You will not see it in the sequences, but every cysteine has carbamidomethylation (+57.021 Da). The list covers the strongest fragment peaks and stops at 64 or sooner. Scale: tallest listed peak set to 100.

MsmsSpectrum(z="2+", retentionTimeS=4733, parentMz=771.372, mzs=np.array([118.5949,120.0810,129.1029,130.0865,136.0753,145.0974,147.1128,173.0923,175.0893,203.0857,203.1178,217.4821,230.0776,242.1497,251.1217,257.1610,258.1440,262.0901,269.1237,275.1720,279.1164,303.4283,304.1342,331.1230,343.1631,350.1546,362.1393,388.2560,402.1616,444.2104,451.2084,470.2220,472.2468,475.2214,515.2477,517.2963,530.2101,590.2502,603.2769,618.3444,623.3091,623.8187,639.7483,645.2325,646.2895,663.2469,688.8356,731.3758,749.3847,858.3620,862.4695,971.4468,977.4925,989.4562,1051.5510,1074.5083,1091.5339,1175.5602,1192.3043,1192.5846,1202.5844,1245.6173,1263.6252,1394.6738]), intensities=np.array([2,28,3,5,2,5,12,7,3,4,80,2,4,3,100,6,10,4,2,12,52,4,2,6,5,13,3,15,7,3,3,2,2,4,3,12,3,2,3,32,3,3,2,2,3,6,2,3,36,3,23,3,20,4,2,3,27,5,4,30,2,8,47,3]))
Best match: FMATNDLMTELQK
Conf.: 99%
Chemical formula: C66H108N16O22S2
Intensity explained: 80%
Cleavages seen: 12 of 12
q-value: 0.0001
Neutral mass: 1540.729 Da
Order not shown by the fragments: none
Identified fragments:
- immonium F, 120.0810
- y1-H2O, 129.1029
- y1-NH3, 130.0865
- int AT-CO, 145.0974
- y1, 147.1128
- int AT, 173.0923
- int MA-CO, 175.0893
- int MA, 203.0857
- int ND, 230.0776
- int LQ, 242.1497
- a2, 251.1217
- y2-H2O, 257.1610
- y2-NH3, 258.1440
- y2, 275.1720
- b2, 279.1164
- int MAT, 304.1342
- int TND, 331.1230
- int NDL, 343.1631
- b3, 350.1546
- int MTE, 362.1393
- y3, 388.2560
- int ATND, 402.1616
- int TNDL, 444.2104
- b4, 451.2084
- int LMTE, 475.2214
- y4, 517.2963
- y5, 618.3444
- y11-H2O^2+, 623.3091
- b6-NH3, 663.2469
- y12-H2O^2+, 688.8356
- y6-H2O, 731.3758
- y6, 749.3847
- y7, 862.4695
- y8, 977.4925
- y9-NH3, 1074.5083
- y9, 1091.5339
- y10-NH3, 1175.5602
- y10, 1192.5846
- y11-H2O, 1245.6173
- y11, 1263.6252
- y12, 1394.6738

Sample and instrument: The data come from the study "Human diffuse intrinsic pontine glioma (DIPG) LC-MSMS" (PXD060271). Sample: Homo sapiens. Experimental condition: material: cells; extract: anti-Flag immunoprecipitation. enzyme=trypsin. Spectra were acquired by HCD fragmentation; the instrument was Q Exactive HF.